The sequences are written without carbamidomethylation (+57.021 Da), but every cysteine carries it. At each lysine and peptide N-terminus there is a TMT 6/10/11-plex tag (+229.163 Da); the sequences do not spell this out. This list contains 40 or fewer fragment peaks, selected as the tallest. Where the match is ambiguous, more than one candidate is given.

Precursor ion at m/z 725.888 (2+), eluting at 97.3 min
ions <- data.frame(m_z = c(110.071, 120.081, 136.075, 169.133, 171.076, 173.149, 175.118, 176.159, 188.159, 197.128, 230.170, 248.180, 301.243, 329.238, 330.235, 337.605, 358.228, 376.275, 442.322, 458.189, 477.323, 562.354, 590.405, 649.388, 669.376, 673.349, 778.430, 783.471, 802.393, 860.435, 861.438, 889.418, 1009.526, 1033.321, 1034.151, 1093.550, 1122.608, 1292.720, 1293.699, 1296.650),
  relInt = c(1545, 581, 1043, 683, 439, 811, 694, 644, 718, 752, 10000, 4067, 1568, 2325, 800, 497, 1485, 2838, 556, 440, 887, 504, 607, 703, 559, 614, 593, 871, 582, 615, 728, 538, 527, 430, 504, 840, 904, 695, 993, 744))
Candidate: QWEESWK, confident, 99%
Modified residues: only the fixed ones; Molecular formula: C62[13C]8H101N13[15N]2O18; Backbone bonds with an ion: 5 of 6; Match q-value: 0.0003; Protein match: RING finger protein unkempt homolog (Unk, Q8BL48); Organism: Mus musculus; Measured neutral mass: 1449.761 Da; Order taken from the database: W2-E3
Labelled peaks:
376.275  y1 +K
562.354  y2 +W
649.388  y3 +S
778.430  y4 +E
1093.550  y6 +WE
358.228  b1 +Q
673.349  b3 +WE
802.393  b4 +E
889.418  b5 +S
330.235  a1
230.170  whole tag

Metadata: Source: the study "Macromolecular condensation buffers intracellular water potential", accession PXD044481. The sample was sourced from Mus musculus. Proteolytic enzyme: trypsin. Acquired on Q Exactive with HCD.